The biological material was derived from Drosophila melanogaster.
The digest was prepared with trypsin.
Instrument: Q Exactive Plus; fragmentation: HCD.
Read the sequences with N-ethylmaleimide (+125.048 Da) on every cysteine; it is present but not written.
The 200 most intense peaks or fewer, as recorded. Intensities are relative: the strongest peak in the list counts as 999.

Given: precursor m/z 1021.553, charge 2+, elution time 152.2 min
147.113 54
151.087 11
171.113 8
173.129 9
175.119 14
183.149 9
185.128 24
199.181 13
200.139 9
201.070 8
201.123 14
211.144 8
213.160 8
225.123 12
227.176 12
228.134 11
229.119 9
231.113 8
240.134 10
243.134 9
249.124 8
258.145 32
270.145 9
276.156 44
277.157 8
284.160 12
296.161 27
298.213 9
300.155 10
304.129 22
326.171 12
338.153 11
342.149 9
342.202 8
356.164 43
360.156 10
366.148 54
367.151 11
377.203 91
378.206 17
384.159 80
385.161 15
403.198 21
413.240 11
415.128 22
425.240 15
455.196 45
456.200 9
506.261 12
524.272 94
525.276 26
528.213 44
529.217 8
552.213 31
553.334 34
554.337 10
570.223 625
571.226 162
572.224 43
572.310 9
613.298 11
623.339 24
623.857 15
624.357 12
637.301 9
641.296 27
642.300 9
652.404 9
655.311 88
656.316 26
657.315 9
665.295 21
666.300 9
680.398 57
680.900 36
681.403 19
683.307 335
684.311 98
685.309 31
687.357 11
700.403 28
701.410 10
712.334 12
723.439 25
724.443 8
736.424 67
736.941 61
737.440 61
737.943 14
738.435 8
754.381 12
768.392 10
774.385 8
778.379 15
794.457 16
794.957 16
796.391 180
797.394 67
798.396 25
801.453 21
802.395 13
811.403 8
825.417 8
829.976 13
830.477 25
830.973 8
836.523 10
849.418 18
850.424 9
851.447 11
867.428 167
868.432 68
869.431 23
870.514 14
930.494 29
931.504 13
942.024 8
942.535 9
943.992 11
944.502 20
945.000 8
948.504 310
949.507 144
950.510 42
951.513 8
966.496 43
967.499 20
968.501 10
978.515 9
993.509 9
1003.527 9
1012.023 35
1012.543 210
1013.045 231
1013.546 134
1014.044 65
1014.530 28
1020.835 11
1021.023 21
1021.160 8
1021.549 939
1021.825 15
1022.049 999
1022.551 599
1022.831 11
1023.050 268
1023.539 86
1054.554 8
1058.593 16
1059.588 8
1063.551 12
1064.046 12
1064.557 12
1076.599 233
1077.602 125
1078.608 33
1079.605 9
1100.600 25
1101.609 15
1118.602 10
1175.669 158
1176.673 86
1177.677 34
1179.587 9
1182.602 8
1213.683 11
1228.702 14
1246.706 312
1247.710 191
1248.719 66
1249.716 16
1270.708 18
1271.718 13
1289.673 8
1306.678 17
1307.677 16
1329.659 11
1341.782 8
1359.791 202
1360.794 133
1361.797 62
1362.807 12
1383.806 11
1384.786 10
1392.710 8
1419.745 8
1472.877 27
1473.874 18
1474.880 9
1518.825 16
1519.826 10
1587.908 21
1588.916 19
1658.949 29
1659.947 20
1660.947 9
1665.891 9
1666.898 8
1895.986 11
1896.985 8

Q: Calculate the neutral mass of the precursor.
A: 2041.091 Da, from (m/z − 1.00728) × 2.

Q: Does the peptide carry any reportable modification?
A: Yes. Modification(s): acetylation on the N-terminus.

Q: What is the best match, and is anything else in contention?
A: (+42.01)-ICADIIAVKPDLVFTEK - 85%

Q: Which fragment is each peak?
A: 147.113 = y1 | 171.113 = internal-AV | 185.128 = internal-IA | 199.181 = internal-II-28 | 201.123 = internal-DI-28 | 213.160 = internal-LV | 227.176 = internal-II | 229.119 = internal-DI | 231.113 = internal-FT-18 | 249.124 = internal-FT | 258.145 = y2-18 | 276.156 = y2 | 277.157 = y2+i | 298.213 = internal-IIA | 300.155 = internal-ADI | 326.171 = internal-PDL | 342.202 = internal-DII | 356.164 = a2 | 366.148 = b2-18 | 367.151 = b2-18+i | 377.203 = y3 | 378.206 = y3+i | 384.159 = b2 | 385.161 = b2+i | 413.240 = internal-ADII | 415.128 = internal-CAD | 425.240 = internal-PDLV | 455.196 = b3 | 456.200 = b3+i | 506.261 = y4-18 | 524.272 = y4 | 525.276 = y4+i | 528.213 = internal-CADI | 529.217 = internal-CADI+i | 552.213 = b4-18 | 570.223 = b4 | 571.226 = b4+i | 572.310 = internal-PDLVF | 623.339 = y5 | 623.857 = y11^2 | 624.357 = y11^2+i | 655.311 = a5 | 656.316 = a5+i | 657.315 = a5+2i | 665.295 = b5-18 | 666.300 = b5-18+i | 680.398 = y12^2 | 680.900 = y12^2+i | 681.403 = y12^2+2i | 683.307 = b5 | 684.311 = b5+i | 685.309 = b5+2i | 736.424 = y6 | 736.941 = y13^2 | 737.440 = y13^2+i | 737.943 = y13^2+2i | 768.392 = a6 | 778.379 = b6-18 | 794.457 = y14^2 | 794.957 = y14^2+i | 796.391 = b6 | 797.394 = b6+i | 798.396 = b6+2i | 829.976 = y15^2 | 830.477 = y15^2+i | 830.973 = y15^2+2i | 849.418 = b7-18 | 850.424 = b7-18+i | 851.447 = y7 | 867.428 = b7 | 868.432 = b7+i | 869.431 = b7+2i | 930.494 = y8-18 | 931.504 = y8-18+i | 943.992 = y16^2 | 944.502 = y16^2+i | 945.000 = y16^2+2i | 948.504 = y8 | 949.507 = y8+i | 950.510 = y8+2i | 951.513 = y8+3i | 966.496 = b8 | 967.499 = b8+i | 968.501 = b8+2i | 1012.543 = parent-18^2 | 1013.045 = parent-18^2+i | 1013.546 = parent-18^2+2i | 1014.044 = parent-18^2+3i | 1021.549 = parent^2 | 1022.049 = parent^2+i | 1022.551 = parent^2+2i | 1023.050 = parent^2+3i | 1058.593 = y9-18 | 1059.588 = y9-18+i | 1076.599 = y9 | 1077.602 = y9+i | 1078.608 = y9+2i | 1079.605 = y9+3i | 1175.669 = y10 | 1176.673 = y10+i | 1177.677 = y10+2i | 1228.702 = y11-18 | 1246.706 = y11 | 1247.710 = y11+i | 1248.719 = y11+2i | 1249.716 = y11+3i | 1306.678 = b11 | 1307.677 = b11+i | 1341.782 = y12-18 | 1359.791 = y12 | 1360.794 = y12+i | 1361.797 = y12+2i | 1362.807 = y12+3i | 1419.745 = b12 | 1472.877 = y13 | 1473.874 = y13+i | 1474.880 = y13+2i | 1518.825 = b13 | 1519.826 = b13+i | 1587.908 = y14 | 1588.916 = y14+i | 1658.949 = y15 | 1659.947 = y15+i | 1660.947 = y15+2i | 1665.891 = b14 | 1666.898 = b14+i | 1895.986 = b16 | 1896.985 = b16+i